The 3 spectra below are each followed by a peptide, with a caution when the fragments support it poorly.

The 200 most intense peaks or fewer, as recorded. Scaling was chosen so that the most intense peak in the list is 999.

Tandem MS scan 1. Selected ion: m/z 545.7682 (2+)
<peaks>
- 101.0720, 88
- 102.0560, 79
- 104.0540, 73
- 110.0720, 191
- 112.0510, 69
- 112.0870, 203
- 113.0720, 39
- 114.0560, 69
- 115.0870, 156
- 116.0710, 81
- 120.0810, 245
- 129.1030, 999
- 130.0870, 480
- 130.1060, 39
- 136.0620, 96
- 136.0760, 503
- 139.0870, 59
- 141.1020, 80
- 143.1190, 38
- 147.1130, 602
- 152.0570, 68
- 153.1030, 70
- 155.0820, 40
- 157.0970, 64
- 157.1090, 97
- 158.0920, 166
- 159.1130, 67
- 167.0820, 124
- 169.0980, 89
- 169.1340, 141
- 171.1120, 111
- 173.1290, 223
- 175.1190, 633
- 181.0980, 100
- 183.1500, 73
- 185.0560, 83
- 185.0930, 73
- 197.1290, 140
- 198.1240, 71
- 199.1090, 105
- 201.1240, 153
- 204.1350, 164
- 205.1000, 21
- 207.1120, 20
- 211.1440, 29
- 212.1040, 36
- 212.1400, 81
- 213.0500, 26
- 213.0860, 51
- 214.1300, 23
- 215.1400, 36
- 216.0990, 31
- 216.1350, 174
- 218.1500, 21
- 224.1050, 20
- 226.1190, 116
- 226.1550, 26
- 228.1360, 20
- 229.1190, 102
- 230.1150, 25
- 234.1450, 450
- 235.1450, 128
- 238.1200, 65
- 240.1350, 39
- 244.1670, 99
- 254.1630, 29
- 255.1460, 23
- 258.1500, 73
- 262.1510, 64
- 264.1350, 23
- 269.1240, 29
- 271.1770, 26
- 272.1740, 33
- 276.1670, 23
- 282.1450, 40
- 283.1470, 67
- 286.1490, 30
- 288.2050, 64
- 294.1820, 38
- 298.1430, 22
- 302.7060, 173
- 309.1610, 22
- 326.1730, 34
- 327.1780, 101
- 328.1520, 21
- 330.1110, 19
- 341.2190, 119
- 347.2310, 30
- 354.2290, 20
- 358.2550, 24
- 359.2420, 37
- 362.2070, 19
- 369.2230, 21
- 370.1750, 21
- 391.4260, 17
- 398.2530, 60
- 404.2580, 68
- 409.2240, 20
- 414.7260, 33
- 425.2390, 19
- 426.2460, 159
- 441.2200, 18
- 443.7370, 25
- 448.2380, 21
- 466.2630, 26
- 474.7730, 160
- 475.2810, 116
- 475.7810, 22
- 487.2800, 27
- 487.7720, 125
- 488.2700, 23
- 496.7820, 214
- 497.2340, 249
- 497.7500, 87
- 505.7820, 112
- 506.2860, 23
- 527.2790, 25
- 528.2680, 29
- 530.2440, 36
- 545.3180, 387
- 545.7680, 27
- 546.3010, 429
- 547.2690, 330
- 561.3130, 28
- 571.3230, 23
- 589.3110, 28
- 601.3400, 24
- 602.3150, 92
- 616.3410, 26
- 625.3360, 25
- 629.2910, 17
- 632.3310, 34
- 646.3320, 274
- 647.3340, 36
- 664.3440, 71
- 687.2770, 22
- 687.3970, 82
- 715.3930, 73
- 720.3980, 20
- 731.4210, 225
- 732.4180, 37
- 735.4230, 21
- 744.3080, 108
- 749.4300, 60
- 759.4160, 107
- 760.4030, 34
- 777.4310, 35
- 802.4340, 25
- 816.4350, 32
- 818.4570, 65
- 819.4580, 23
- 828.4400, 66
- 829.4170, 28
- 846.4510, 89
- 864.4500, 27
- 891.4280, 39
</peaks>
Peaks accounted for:
- 112.0870: imm(R-NH3)
- 129.1030: y_1-H2O
- 130.0870: y_1-NH3
- 130.1060: y_1-H2O isotope
- 136.0760: imm(Y)
- 147.1130: y_1
- 216.1350: y_2-H2O
- 234.1450: y_2
- 327.1780: b_3-H3PO4
- 347.2310: y_3
- 426.2460: b_4-H3PO4
- 496.7820: precursor-H3PO4 2+
- 545.7680: precursor 2+
- 589.3110: b_5-H3PO4
- 646.3320: b_6-H3PO4
- 647.3340: b_6-H3PO4 isotope
- 744.3080: b_6
- 759.4160: b_7-H3PO4
- 846.4510: b_8-H3PO4
Possible identities:
1) RTS[Phospho]VYGLSK (likely, 65%)
2) RT[Phospho]SVYGLSK (unlikely, 35%)
The site of the modification is ambiguous.
Measured neutral mass: 1089.522 Da

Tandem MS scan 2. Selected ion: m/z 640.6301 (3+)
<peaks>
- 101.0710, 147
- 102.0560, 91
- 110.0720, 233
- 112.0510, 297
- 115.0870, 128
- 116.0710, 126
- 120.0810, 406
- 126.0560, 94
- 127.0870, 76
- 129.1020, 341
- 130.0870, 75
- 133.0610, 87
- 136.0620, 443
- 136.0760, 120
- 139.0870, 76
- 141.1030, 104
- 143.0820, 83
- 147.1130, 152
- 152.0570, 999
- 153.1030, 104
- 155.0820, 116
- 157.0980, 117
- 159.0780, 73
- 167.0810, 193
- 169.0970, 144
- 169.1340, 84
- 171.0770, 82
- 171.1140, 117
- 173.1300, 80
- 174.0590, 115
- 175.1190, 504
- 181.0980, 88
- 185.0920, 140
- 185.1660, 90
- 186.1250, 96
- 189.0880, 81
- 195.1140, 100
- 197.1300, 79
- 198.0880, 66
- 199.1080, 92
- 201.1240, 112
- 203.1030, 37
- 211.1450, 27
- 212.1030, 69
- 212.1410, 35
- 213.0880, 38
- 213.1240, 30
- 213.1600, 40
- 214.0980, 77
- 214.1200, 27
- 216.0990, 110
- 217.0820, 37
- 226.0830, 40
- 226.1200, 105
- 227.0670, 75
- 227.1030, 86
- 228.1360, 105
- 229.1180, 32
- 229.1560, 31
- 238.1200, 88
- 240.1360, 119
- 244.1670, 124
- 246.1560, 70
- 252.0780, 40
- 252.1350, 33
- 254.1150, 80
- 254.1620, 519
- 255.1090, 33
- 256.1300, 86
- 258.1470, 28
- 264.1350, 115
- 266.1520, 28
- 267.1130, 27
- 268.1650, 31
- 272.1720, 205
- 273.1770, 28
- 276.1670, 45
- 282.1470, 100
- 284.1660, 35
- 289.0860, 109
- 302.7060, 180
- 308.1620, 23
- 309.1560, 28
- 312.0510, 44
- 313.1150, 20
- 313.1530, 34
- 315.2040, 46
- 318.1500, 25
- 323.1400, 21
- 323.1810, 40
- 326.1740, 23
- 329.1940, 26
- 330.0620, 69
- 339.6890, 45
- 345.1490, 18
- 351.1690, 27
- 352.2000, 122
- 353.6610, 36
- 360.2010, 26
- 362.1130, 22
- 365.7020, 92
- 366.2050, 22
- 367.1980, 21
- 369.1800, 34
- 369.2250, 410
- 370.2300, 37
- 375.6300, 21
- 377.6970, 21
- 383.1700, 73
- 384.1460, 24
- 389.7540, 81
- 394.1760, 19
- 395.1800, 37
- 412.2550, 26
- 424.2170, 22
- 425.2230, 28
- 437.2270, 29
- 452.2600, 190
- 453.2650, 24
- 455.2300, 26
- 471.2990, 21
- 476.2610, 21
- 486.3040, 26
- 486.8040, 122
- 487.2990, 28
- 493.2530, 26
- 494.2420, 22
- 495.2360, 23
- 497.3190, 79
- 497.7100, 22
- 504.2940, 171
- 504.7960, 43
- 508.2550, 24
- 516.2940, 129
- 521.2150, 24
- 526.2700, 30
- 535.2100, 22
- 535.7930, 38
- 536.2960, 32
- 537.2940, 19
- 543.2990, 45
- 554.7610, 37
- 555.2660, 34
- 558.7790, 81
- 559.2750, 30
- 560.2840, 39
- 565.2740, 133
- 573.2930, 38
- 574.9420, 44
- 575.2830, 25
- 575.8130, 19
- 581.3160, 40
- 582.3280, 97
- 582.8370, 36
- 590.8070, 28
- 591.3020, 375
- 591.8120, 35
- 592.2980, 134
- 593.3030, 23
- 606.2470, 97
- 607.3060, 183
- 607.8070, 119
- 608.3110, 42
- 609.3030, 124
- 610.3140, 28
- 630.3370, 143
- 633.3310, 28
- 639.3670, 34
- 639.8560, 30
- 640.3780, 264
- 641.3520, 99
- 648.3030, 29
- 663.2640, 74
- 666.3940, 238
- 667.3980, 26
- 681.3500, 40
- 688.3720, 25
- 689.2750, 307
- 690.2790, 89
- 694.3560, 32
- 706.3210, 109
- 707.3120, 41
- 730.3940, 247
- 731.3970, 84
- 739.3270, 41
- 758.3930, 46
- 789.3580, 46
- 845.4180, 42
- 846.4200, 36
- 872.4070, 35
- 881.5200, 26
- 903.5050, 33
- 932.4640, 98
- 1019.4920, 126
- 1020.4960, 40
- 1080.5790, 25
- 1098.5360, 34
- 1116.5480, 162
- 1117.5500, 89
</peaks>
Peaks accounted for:
- 101.0710: imm(Q)
- 120.0810: imm(F)
- 175.1190: y_1
- 254.1620: b_2
- 264.1350: int. PPS-H2O
- 272.1720: y_2
- 273.1770: y_2 isotope
- 282.1470: int. PPS
- 323.1810: b_3-H3PO4
- 352.2000: y_3-NH3
- 367.1980: int. ATPP
- 369.1800: int. PPSS
- 369.2250: y_3
- 370.2300: y_3 isotope
- 437.2270: b_4-H3PO4
- 516.2940: y_4
- 535.2100: b_4
- 558.7790: y_10 2+
- 606.2470: b_5
- 607.3060: y_11 2+
- 607.8070: y_11 2+ isotope
- 608.3110: y_11 2+ 2nd isotope
- 609.3030: b_6-H3PO4
- 630.3370: y_5
- 689.2750: b_6-H2O
- 690.2790: b_6-H2O isotope
- 758.3930: y_6
- 845.4180: y_7
- 846.4200: y_7 isotope
- 932.4640: y_8
- 1019.4920: y_9
- 1020.4960: y_9 isotope
- 1098.5360: y_10-H2O
- 1116.5480: y_10
- 1117.5500: y_10 isotope
Possible identities:
1) RPS[Phospho]NATPPSSSQNFPPR (likely, 80%)
2) RPSNAT[Phospho]PPSSSQNFPPR (unlikely, 20%)
The site of the modification is ambiguous.
Measured neutral mass: 1918.868 Da

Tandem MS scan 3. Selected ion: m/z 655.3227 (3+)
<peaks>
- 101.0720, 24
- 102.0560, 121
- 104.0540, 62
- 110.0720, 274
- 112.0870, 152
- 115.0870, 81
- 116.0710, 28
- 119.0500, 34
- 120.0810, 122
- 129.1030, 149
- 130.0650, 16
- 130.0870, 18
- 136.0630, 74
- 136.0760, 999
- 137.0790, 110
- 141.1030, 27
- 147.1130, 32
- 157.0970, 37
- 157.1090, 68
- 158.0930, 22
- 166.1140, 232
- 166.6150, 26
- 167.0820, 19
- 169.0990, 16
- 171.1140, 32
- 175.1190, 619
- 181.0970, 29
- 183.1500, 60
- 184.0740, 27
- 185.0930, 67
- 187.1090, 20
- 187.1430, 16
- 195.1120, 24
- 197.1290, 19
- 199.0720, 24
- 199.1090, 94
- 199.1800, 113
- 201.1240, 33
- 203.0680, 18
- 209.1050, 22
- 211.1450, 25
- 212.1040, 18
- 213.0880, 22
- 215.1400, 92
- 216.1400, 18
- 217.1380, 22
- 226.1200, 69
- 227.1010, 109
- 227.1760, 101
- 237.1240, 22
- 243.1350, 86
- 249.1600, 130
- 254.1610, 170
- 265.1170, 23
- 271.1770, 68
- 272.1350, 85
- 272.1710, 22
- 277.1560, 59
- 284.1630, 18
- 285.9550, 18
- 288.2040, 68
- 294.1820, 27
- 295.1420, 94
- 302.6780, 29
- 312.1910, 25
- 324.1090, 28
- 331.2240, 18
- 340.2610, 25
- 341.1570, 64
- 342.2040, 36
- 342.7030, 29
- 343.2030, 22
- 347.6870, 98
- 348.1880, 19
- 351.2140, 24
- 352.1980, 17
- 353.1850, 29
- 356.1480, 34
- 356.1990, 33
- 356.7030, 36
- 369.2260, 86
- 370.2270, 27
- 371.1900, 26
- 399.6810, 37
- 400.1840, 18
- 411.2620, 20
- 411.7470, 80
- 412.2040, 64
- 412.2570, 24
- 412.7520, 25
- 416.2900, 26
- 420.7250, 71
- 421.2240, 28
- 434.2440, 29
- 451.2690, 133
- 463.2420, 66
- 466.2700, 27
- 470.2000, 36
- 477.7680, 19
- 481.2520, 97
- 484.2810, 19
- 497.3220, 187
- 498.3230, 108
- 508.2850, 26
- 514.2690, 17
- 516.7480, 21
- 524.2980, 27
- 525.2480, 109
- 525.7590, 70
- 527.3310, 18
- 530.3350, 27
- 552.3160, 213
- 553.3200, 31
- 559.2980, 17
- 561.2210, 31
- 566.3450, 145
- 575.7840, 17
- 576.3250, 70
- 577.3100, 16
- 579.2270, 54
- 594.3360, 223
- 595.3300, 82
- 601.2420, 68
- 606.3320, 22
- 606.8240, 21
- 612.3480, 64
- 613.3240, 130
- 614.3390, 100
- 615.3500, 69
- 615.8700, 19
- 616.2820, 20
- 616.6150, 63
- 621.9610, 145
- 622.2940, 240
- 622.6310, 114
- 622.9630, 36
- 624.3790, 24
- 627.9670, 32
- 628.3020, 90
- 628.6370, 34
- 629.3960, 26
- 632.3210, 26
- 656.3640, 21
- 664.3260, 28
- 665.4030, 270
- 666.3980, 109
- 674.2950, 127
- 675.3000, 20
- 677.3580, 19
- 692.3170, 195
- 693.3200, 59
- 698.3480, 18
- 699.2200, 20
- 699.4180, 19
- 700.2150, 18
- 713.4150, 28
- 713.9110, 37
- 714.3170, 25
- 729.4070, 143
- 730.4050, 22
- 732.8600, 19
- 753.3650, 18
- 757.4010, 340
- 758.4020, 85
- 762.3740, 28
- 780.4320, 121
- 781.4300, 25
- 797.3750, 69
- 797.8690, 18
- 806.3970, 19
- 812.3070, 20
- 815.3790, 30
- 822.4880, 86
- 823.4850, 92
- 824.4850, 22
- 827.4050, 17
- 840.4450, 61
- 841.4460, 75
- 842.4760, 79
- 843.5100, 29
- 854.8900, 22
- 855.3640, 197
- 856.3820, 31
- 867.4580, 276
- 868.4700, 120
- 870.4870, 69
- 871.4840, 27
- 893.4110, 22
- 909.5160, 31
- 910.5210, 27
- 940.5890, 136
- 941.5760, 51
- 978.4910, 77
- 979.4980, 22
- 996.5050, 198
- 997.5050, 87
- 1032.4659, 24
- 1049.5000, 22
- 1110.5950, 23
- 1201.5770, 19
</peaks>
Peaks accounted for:
- 102.0560: imm(E)
- 112.0870: imm(R-NH3)
- 136.0760: imm(Y)
- 137.0790: imm(Y) isotope
- 141.1030: int. PA-CO
- 157.1090: y_1-H2O
- 158.0930: y_1-NH3
- 169.0990: int. PA
- 175.1190: y_1
- 187.1430: int. LT-CO
- 197.1290: int. LT-H2O
- 201.1240: int. SI
- 203.0680: int. SD
- 215.1400: int. LT
- 237.1240: int. TY-CO
- 243.1350: int. LE
- 249.1600: int. IY-CO
- 254.1610: int. RP
- 265.1170: int. TY
- 271.1770: y_2-NH3
- 277.1560: int. IY
- 288.2040: y_2
- 324.1090: b_2
- 434.2440: y_3-NH3
- 451.2690: y_3
- 481.2520: b_5-H3PO4
- 552.3160: y_4
- 553.3200: y_4 isotope
- 561.2210: b_5-H2O
- 579.2270: b_5
- 594.3360: b_6-H3PO4
- 665.4030: y_5
- 674.2950: b_6-H2O
- 675.3000: b_6-H2O isotope
- 692.3170: b_6
- 693.3200: b_6 isotope
- 757.4010: b_7-H3PO4
- 758.4020: b_7-H3PO4 isotope
- 780.4320: y_6
- 781.4300: y_6 isotope
- 867.4580: y_7
- 870.4870: b_8-H3PO4
- 871.4840: b_8-H3PO4 isotope
- 978.4910: y_8-H2O
- 979.4980: y_8-H2O isotope
- 996.5050: y_8
- 997.5050: y_8 isotope
- 1201.5770: b_11-H3PO4
Possible identities:
1) S[Phospho]RPASIYLESDLTYLR (probable, 90%)
2) SRPAS[Phospho]IYLESDLTYLR (unlikely, 10%)
The site of the modification is ambiguous.
Molecular formula: C84H135N22O30P; Measured neutral mass: 1962.946 Da; Order taken from the database: S1-R2, P3-S5, Y7-L8

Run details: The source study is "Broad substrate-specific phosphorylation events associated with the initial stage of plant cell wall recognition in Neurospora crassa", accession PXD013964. The sample was taken from Neurospora crassa. Proteolytic enzyme: trypsin. Acquisition instrument: Q Exactive.